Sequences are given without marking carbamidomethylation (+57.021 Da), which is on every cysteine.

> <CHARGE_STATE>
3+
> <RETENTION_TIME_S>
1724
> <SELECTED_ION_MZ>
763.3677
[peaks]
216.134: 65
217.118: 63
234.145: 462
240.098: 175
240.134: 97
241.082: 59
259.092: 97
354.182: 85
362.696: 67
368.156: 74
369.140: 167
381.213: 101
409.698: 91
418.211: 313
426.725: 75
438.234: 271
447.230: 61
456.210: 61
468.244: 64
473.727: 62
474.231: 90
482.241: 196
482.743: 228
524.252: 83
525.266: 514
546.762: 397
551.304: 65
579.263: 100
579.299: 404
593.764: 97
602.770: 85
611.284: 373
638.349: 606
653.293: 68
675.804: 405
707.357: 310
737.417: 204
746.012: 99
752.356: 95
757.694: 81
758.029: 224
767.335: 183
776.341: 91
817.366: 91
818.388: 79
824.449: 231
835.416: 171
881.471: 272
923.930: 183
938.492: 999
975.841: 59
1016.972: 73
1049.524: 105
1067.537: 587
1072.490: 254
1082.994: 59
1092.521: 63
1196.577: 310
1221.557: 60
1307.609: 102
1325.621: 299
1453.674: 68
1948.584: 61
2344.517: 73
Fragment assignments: 234.15 (y2), 381.21 (y3), 438.23 (y4), 525.27 (y5), 638.35 (y6), 737.42 (y7), 824.45 (y8), 881.47 (y9), 938.49 (y10), 1067.54 (y11), 1196.58 (y12), 1325.62 (y13), 1453.67 (y14), 923.93 (y17^2+), 579.30 (b5), 707.36 (b6), 354.18 (b6^2+), 835.42 (b7), 418.21 (b7^2+), 482.24 (b8^2+), 1092.52 (b9), 546.76 (b9^2+), 1221.56 (b10), 611.28 (b10^2+), 675.80 (b11^2+), 776.34 (b14^2+), 216.13 (y2-H2O), 217.12 (y2-NH3), 1049.52 (y11-H2O), 1307.61 (y13-H2O), 240.13 (b2-NH3), 818.39 (b7-NH3), 409.70 (b7-NH3^2+), 473.73 (b8-NH3^2+), 602.77 (b10-NH3^2+), 767.34 (b14-H2O^2+), 817.37 (b15-NH3^2+), 551.30 (a5), 757.69 (parent-NH3^3+), 241.08 (internal-EE-H2O), 259.09 (internal-EE), 482.74 (b8^2+ isotope)
Ranked matches:
1. KQGQHQQQEEEGGSVLSGFSK (firm, 99%)
PTMs: none | Molecular formula: C95H150N30O36 | Theoretical neutral mass: 2287.0829 Da | Backbone bonds with an ion: 16 of 20 | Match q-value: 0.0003 | Source protein: Cupin type-1 domain-containing protein (GLYMA_13G123500, A0A0R0GMV1) | Observed mass: 2287.081 Da

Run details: The sample comes from Glycine max. Protease for the digest: trypsin. The mass spectrometer used was Q Exactive, with HCD as the fragmentation method.